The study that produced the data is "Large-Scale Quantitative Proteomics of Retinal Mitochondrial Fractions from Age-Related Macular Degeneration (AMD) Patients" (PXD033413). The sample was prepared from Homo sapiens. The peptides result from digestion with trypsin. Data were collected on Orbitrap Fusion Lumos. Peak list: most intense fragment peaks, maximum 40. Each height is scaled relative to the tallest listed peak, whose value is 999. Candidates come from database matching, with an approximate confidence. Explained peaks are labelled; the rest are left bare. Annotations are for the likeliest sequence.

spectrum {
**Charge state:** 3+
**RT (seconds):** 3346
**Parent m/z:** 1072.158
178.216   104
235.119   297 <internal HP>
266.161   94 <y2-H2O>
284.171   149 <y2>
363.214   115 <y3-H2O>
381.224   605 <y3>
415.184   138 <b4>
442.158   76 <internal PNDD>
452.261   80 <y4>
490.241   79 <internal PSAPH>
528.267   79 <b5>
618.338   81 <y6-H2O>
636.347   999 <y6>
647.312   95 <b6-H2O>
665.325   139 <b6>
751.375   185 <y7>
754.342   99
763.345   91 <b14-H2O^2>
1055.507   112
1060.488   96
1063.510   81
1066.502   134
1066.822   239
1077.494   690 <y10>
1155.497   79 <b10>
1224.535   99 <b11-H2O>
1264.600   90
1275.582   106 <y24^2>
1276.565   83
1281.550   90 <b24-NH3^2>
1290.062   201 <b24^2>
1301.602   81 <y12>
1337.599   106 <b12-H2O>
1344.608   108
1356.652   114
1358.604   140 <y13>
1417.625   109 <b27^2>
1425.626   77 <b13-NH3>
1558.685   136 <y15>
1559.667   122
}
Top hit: TPSELHNDNFSLSTIAEGSHPNDDPSAPHK - good
Modified residues: none | Calculated monoisotopic mass: 3213.4599 Da | Explained intensity: 79% | Backbone bonds with an ion: 13 of 29 | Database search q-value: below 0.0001 | Neutral mass: 3213.452 Da